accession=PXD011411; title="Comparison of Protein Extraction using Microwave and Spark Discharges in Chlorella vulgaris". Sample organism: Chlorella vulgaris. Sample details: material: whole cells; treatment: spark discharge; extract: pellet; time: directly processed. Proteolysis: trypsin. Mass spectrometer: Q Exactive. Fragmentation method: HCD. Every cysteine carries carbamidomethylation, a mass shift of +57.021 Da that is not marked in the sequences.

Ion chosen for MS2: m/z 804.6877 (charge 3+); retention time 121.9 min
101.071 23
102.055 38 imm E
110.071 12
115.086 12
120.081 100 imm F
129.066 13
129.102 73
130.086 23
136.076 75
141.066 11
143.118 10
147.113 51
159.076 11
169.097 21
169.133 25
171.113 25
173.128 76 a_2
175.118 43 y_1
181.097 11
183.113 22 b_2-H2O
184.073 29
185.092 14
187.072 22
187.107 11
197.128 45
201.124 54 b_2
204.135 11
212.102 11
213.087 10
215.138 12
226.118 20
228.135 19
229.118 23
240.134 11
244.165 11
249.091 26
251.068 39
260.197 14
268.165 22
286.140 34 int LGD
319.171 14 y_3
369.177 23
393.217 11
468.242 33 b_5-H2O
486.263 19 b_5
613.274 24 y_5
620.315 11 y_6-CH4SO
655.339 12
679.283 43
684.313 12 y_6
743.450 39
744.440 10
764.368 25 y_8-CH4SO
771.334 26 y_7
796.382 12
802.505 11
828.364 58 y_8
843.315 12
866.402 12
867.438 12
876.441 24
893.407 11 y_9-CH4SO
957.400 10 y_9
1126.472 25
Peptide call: SILGDLPVEDDGDEEGSAFM[+15.9949]GSR
Match probability: 0.90
Theoretical neutral mass: 2411.0435 Da
Share of listed intensity explained: 38%
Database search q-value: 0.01
Neutral mass: 2411.041 Da
Order not fixed by the main ion series: S1-I2, L3-D5, L6-E14, F19-M20, G21-S22